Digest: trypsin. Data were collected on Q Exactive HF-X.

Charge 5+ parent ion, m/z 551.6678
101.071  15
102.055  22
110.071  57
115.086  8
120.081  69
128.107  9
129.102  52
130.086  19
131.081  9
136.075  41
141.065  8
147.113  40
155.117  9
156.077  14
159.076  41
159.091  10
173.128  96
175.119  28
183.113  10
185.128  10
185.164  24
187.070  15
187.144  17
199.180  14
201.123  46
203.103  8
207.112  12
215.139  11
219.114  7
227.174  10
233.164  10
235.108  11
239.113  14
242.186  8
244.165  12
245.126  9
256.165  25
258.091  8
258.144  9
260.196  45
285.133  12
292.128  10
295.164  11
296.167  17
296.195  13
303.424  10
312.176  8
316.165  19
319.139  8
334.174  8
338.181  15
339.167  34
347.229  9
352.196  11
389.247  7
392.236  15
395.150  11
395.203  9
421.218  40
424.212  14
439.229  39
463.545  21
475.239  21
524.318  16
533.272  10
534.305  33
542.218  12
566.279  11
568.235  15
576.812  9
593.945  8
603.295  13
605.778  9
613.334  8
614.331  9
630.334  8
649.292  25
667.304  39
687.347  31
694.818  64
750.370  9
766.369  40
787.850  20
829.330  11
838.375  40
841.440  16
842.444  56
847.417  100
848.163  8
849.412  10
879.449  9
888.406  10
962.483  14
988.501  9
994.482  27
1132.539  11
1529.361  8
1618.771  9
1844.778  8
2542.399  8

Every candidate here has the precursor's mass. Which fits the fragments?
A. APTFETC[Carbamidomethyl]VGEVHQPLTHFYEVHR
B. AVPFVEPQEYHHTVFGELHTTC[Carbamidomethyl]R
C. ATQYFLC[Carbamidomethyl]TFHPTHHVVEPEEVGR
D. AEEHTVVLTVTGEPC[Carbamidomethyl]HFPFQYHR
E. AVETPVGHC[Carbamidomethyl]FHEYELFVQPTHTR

D
Matched fragment ions of the b and y series: 2 for A, 1 for B, 1 for C, 17 for D and 2 for E.

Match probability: 99%
Marked peaks:
* 175.119 = y1
* 312.176 = y2
* 475.239 = y3
* 603.295 = y4
* 750.370 = y5
* 847.417 = y6
* 424.212 = y6++
* 994.482 = y7
* 566.279 = y8++
* 694.818 = y10++
* 463.545 = y10+++
* 787.850 = y12++
* 838.375 = y13++
* 568.235 = b5
* 667.304 = b6
* 766.369 = b7
* 879.449 = b8
* 649.292 = b6-H2O
* 962.483 = b9-H2O
* 258.144 = internal-VTG
* 338.181 = internal-HTV
* 395.150 = internal-PC[Carbamidomethyl]H
* 542.218 = internal-PC[Carbamidomethyl]HF
* 101.071 = immonium Q
* 102.055 = immonium E
* 110.071 = immonium H
* 120.081 = immonium F
* 136.075 = immonium Y